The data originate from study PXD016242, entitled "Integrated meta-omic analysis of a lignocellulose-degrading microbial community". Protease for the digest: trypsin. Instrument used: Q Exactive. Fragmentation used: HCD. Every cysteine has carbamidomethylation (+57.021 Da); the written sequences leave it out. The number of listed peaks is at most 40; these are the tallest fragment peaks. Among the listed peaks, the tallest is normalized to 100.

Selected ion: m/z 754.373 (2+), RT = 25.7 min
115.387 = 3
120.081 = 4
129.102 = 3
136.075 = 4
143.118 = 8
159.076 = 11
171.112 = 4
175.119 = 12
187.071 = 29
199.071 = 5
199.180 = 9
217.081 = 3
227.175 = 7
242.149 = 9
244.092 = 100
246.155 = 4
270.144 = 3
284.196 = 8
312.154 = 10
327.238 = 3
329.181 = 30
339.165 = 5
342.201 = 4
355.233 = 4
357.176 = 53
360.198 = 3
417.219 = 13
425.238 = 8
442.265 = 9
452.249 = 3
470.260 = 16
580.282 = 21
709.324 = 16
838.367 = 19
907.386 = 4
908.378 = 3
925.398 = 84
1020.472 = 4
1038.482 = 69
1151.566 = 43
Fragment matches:
y1 +R	175.119
y2 +A	246.155
y3 +N	360.198
y4 +G	417.219
y5 +Y	580.282
y6 +E	709.324
y7 +E	838.367
y8 +S	925.398
y9 +L	1038.482
y10 +L	1151.566
b2 +DA	187.071
b3 +G	244.092
b4 +L	357.176
b5 +L	470.260
y8-H2O	907.386
y8-NH3	908.378
y9-H2O	1020.472
b4-H2O	339.165
b5-H2O	452.249
a2	159.076
a4	329.181
a5	442.265
internal GL-CO	143.118
internal GL	171.112
internal SE-H2O	199.071
internal LL-CO	199.180
internal SE	217.081
internal LL	227.175
internal AGL	242.149
internal GLL	284.196
internal AGLL	355.233
Imm-Y	136.075
Proposed peptides: {"DAGLLLSEEYGNAR": 0.99}
Modifications: none | Elemental formula: C64H102N18O24 | Bonds covered: 12 of 13 | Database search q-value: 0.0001 | Protein: Aspartokinase (Cthe_1375, A3DF78) | Taxon: Acetivibrio thermocellus | Neutral mass: 1506.731 Da